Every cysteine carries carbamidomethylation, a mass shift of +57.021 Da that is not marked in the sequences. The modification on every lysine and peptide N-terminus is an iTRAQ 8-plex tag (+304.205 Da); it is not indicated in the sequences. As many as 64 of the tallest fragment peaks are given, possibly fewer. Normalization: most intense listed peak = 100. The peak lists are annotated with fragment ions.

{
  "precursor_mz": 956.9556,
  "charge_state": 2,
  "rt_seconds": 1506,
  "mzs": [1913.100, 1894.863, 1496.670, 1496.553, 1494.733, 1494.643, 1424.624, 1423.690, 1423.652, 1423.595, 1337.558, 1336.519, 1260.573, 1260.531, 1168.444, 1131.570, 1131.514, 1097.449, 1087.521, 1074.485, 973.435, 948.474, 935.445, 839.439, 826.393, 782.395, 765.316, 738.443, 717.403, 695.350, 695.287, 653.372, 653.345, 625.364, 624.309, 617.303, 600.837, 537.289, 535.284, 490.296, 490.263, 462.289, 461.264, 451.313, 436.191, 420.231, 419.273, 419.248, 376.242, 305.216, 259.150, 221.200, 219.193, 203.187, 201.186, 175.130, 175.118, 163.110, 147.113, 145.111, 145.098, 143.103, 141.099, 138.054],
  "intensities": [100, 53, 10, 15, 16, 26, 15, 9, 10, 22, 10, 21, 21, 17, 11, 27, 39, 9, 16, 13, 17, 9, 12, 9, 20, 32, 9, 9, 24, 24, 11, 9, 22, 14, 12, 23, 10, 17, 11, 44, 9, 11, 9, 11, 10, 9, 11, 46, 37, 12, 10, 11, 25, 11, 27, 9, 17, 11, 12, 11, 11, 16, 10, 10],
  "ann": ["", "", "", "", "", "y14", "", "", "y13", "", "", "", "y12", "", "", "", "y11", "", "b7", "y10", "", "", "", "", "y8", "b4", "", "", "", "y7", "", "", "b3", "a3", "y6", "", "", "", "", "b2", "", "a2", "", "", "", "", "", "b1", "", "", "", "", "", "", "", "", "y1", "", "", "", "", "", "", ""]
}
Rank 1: NAYEGTFMASGGFTR
Estimated confidence: very strong
Monoisotopic mass: 1911.9092 Da; Share of listed intensity explained: 32%; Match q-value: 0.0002; Organism: Arachis hypogaea; Neutral mass: 1911.897 Da

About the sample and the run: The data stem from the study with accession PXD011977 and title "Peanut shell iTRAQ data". The sample comes from Arachis hypogaea. The sample: run type: fraction series; material: shell; extract: high-pH reversed-phase peptide fraction; itraq channels: mixed treatment conditions. Proteins were cut into peptides with trypsin. Instrument = TripleTOF 5600.